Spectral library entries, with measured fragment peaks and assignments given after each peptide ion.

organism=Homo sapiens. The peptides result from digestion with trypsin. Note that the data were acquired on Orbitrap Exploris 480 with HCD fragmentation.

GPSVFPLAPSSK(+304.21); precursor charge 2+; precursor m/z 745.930
110.071 59
115.086 22
120.081 83 imm(F)
136.076 28
141.102 31
155.081 66 b2
157.097 26 internal PS-CO
167.081 44 internal PS-H2O
171.076 19
175.119 66
183.149 100 internal PL-CO
185.092 51 internal PS
202.118 30
211.144 101 internal PL
217.133 22 internal FP-CO
224.103 122 b3-H2O
226.118 21
230.170 86
232.177 24
233.180 55
242.113 104 b3
245.128 39 internal FP
266.150 41
282.181 124 internal PLA
295.176 94
305.214 107 intact tag
313.187 82 a4
323.171 106 b4-H2O
323.225 290
339.202 22
341.181 38 b4
344.160 25
358.212 22 internal FPL
361.722 70
371.171 74
373.187 25
376.251 21
376.287 43
388.288 34
389.182 22
397.241 31
404.282 66
415.232 24
418.297 21
425.217 42
429.249 35 internal FPLA
442.244 67
443.226 28
451.319 136 y1
460.255 71
470.239 63 b5-H2O
502.308 23 y7++
538.352 95 y2
604.345 19
625.383 95 y3
704.429 25 y4-H2O
721.432 24
722.436 999 y4
793.473 247 y5
906.556 56 y6
1003.609 299 y7
1150.677 41 y8
1335.760 21
1509.793 42
Match confidence: 99%

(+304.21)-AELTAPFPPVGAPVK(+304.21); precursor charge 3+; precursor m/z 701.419
110.071 110
116.070 55
120.081 98 imm(F)
136.075 51
167.118 41 internal PP-CO
169.133 142 internal PV-CO
175.118 106
195.113 50 internal PP
197.128 77 internal PV
209.130 148
210.140 72
216.160 75
217.133 77 internal PF-CO
230.170 99
245.129 50 internal PF
254.150 75 internal PVG
294.180 104 internal PPV
305.214 110 intact tag
312.175 70
323.225 75
324.224 71 y3++
325.186 80 internal PVGA
351.202 83 internal PPVG
376.251 85 b1
386.729 72
387.220 61
390.302 42
394.244 110
405.230 688
408.240 200
418.297 150
422.239 143 internal PPVGA
425.261 90
440.282 71
451.319 353 y1
486.312 72 y7++
505.293 150 b2
534.839 441 y8++
550.387 87 y2
560.373 55
618.379 182 b3
634.360 52
647.440 647 y3
669.399 999
718.477 52 y4
719.425 258 b4
723.434 104
772.451 206 b5-H2O
775.497 179 y5
790.461 450 b5
836.517 104
887.517 71 b6
914.554 59
920.501 74
967.558 86
971.617 115 y7
1006.591 108 a7
1034.581 265 b7
1068.671 48 y8
1080.643 41
1176.655 79
1177.655 298
1182.673 188
1242.655 42
Match confidence: 99%

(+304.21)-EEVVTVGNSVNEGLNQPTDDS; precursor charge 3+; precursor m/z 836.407
110.071 96
120.081 156
136.076 118
138.055 107
171.113 184 internal GL
173.128 111 internal VT-CO
175.119 158
181.097 61 internal PT-H2O
183.112 126 internal VT-H2O
199.107 163 internal PT
201.123 136 internal VT
202.082 70 internal NS
203.066 91 y2-H2O
217.082 67 internal TD
221.077 94 y2
226.082 98 internal NE-H2O
230.170 198
231.061 97 internal DD
233.180 61
241.093 92 internal GNS-H2O
243.109 104 internal NQ
244.093 147 internal NE
259.103 79 internal GNS
296.124 80 internal PTD-H2O
301.114 139 internal NEG
305.214 199 intact tag
313.150 66
314.134 170 internal PTD
318.093 62 y3-H2O
323.225 266
332.109 81 internal TDD
381.221 83
388.288 82
404.283 60
422.740 217
429.161 305 internal PTDD
431.745 222
434.256 147 b1
437.150 97 y4
441.209 63 internal NQPT
451.319 276
472.273 116
516.193 185 y5-H2O
534.204 669 y5
563.299 434 b2
564.404 67
601.321 96
610.328 86
634.372 114 a3
644.253 84 y6-H2O
656.299 104
662.367 999 b3
723.399 93
761.435 882 b4
781.907 63
844.472 525 b5-H2O
862.483 612 b5
943.541 291 b6-H2O
961.550 297 b6
1018.572 155 b7
1132.615 70 b8
1201.634 80 b9-H2O
1219.654 100 b9
1300.710 64 b10-H2O
Match confidence: 99%